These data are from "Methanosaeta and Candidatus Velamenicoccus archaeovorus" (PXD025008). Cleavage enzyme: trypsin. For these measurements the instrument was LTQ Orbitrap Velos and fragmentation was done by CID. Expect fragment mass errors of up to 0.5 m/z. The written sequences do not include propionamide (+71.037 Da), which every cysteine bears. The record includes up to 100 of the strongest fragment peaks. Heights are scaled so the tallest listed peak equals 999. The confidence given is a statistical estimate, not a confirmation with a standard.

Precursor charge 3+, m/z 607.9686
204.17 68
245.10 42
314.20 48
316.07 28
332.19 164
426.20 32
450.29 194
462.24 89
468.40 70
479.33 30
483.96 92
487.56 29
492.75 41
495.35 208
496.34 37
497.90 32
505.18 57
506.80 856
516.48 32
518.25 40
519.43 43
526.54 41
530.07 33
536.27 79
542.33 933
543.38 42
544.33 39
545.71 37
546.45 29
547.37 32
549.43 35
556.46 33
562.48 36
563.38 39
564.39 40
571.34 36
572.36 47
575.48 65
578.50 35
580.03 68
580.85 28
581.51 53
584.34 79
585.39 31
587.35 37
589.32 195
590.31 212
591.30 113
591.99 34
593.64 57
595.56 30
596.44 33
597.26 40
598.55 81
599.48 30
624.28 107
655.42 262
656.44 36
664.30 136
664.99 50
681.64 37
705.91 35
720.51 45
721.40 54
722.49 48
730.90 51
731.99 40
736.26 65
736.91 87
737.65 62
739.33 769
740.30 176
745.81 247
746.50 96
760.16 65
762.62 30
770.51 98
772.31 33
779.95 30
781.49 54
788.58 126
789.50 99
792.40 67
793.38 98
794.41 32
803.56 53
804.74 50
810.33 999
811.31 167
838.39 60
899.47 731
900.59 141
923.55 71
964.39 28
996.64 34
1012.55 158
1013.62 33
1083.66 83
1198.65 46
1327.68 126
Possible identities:
* KLERNEELADCFQR (0.65)
* KLERNEEALDCFQR (0.05)
Ions assigned under the best match:
450.29 → y3 +FQR
624.28 → y4 +C
739.33 → y5 +D
810.33 → y6 +A
923.55 → y7 +L
462.24 → y7^2
770.51 → b6
899.47 → b7 +E
1012.55 → b8 +L
506.80 → b8^2
1083.66 → b9 +A
542.33 → b9^2
1198.65 → b10 +D
792.40 → y6-18
793.38 → y6-17
740.30 → y5 iso1
794.41 → y6-17 iso1
811.31 → y6 iso1
900.59 → b7 iso1
1013.62 → b8 iso1